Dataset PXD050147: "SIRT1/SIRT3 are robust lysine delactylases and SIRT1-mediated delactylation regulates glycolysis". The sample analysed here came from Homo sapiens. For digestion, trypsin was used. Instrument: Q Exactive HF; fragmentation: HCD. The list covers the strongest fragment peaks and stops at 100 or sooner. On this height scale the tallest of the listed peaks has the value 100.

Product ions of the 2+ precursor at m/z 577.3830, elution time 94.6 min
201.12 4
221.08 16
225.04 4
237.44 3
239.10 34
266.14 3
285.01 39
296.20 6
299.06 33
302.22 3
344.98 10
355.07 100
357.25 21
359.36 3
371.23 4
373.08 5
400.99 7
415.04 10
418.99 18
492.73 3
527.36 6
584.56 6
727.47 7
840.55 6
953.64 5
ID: VTILK[Lactyl]GIPIK - 0.90
PTMs: lactylation on K5
Mass error: +2.8 ppm
Precursor neutral mass: 1152.751 Da
Peak identities: 201.12 (b(2)), 296.20 (b(3)-18), 357.25 (y(3)), 527.36 (y(5)), 727.47 (y(6)), 840.55 (y(7)), 953.64 (y(8))